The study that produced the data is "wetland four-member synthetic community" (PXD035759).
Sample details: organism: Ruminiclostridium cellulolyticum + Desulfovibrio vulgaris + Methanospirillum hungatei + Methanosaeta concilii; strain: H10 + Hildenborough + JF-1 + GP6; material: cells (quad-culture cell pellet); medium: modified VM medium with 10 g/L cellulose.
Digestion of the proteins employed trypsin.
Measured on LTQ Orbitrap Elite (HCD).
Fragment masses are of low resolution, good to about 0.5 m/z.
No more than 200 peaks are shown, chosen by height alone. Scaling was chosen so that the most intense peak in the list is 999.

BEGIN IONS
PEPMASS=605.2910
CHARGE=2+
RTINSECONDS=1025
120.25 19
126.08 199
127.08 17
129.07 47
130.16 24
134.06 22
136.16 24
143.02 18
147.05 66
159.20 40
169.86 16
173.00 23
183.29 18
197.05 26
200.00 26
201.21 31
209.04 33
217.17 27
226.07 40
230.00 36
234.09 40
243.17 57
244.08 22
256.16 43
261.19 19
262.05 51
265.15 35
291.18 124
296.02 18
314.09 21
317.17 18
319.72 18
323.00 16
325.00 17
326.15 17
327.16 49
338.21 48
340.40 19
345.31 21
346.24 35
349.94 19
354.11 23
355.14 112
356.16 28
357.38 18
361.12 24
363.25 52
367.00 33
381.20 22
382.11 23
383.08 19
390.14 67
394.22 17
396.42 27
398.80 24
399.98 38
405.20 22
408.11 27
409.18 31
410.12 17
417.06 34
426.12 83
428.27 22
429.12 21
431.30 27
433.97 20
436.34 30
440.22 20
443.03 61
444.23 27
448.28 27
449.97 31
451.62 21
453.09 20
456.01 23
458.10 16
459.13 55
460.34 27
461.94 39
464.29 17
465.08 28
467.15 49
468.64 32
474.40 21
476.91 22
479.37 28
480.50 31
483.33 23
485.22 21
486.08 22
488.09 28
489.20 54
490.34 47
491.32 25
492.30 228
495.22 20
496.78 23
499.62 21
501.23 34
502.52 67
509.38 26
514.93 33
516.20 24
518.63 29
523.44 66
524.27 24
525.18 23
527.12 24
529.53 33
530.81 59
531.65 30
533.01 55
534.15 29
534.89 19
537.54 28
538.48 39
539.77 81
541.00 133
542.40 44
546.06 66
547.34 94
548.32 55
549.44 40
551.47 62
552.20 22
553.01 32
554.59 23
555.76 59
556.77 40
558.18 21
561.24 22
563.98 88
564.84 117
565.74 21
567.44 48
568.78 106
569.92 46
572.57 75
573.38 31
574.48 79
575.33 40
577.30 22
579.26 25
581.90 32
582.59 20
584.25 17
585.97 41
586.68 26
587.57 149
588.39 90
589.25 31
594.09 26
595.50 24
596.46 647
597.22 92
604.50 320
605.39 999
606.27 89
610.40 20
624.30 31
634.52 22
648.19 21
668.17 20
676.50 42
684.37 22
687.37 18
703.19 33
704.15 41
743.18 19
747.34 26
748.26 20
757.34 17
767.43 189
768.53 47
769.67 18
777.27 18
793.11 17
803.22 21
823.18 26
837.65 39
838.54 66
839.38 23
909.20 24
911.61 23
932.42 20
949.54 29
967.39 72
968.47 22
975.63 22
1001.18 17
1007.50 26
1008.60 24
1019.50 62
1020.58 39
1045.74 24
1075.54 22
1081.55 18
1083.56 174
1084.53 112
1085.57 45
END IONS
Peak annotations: 596.46 = parent-H2O²⁺; 767.43 = y7; 291.18 = y3; 355.14 = b3-NH3; 426.12 = b4-NH3; 967.39 = y9; 390.14 = y4; 147.05 = y1; 838.54 = y8; 443.03 = b4; 243.17 = b2; 489.20 = y5; 768.53 = y7 13C; 226.07 = b2-NH3; 234.09 = y2; 356.16 = b3-NH3 13C; 136.16 = Y immonium; 839.38 = y8 13C; 354.11 = b3-H2O; 968.47 = y9 13C; 1081.55 = y10
Candidate peptides: {"QNEAYDVVGSK": 0.99}
Modified residues: none
Elemental formula: C51H80N14O20
Calculated mass: 1208.5673 Da
Mass error: +0.1 ppm
Bond coverage: 9 of 10
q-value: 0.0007
Protein's organism: Ruminiclostridium cellulolyticum
Cleavage: one end was not made by the enzyme